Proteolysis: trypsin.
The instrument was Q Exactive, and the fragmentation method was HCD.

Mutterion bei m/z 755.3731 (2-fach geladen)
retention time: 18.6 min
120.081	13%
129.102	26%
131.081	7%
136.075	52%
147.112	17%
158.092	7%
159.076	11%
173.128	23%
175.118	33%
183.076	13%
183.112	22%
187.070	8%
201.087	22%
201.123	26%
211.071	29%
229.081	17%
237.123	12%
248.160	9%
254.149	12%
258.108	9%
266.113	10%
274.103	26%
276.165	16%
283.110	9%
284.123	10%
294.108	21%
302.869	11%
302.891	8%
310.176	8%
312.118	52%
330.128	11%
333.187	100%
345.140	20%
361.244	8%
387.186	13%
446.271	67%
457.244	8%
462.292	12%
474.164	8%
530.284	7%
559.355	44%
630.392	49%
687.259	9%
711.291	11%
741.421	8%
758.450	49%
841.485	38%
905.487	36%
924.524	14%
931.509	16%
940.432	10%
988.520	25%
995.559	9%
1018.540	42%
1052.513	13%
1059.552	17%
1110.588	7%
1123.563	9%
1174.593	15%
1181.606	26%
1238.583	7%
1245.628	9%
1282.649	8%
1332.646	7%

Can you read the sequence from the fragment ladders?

Precursor neutral mass is 1508.732 Da (m/z 755.3731, charge state 2+).

y ions in order from the C-terminus, measured from water plus a proton (19.018):
y1 175.118: +156.100 = R
y2 276.165: +101.047 = T
y3 333.187: +57.022 = G
y4 446.271: +113.084 = L/I
y5 559.355: +113.084 = L/I
y6 630.392: +71.037 = A
y7 758.450: +128.058 = Q
y8 905.487: +147.037 = M(+15.99)
y9 1052.513: +147.026 = M(+15.99)
y10 1123.563: +71.050 = A
y11 1238.583: +115.020 = D
Delta (MH+ - last y): 271.16 = a gap (residues unknown)

b series, reading in from the N-terminus, initial value a proton (1.007):
b2 201.123: +200.116 = perhaps L/I + S, or T + V (order unknown)
b? 387.186: +186.063 = perhaps W, or A + D, or E + G (order unknown)

Given the precursor mass, the b ion at 201.123 and the y ion at 1238.583 break bonds that are 71.04 apart: A

Reading, N- to C-terminus: <gap 200.116>ADAM[+15.9949]M[+15.9949]QALLGTR (unresolved stretches are given as masses). Leu and Ile weigh the same, so both are written L.

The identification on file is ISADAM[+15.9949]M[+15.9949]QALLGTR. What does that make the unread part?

200.116: IS, 200.116 by calculation
The peptide's calculated mass is 1508.733 Da.

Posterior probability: 99%
Fragment ions: SA-CO internal = 131.081, y1-NH3 = 158.092, SA internal = 159.076, a2 = 173.128, y1 = 175.118, b2-H2O = 183.112, AD internal = 187.070, b2 = 201.123, b3-H2O = 254.149, ADA internal = 258.108, SAD internal = 274.103, y2 = 276.165, y3 = 333.187, SADA internal = 345.140, b4 = 387.186, y4 = 446.271, y5 = 559.355, y6 = 630.392, y7-NH3 = 741.421, y7 = 758.450, y8-CH4SO = 841.485, y8 = 905.487, y9-CH4SO = 988.520, y9 = 1052.513, y10-CH4SO = 1059.552, y10 = 1123.563, y11-CH4SO = 1174.593, y11 = 1238.583, y12-CH4SO = 1245.628, y13-CH4SO = 1332.646